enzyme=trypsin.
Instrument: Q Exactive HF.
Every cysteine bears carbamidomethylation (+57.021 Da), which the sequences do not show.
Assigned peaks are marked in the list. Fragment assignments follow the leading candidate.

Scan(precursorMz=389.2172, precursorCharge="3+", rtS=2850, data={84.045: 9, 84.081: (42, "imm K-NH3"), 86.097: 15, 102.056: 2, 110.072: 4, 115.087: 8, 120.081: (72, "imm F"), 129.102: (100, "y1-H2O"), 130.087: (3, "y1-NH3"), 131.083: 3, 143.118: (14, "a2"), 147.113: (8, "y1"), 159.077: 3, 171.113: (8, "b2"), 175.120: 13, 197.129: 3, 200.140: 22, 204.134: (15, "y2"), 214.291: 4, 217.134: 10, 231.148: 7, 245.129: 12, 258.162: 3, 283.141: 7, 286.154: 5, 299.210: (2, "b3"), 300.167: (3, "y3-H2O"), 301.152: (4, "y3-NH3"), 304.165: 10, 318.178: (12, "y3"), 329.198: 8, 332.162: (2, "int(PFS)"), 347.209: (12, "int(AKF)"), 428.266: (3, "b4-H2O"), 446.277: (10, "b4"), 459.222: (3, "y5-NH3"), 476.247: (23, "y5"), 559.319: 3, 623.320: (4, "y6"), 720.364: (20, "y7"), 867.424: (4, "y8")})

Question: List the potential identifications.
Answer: VAKFPFSANGK, probability 99%

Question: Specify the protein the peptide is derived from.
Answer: Dihydrolipoyl dehydrogenase (RSA3_05785, A0A147F9Q8, Microbacterium testaceum), residues 375 to 385; number of other genes with the same peptide: 3.

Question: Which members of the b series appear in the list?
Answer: b2, b3 and b4.

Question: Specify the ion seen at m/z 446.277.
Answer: Identity of m/z 446.277: b4 - the first 4 residues (VAKF), charge 1+.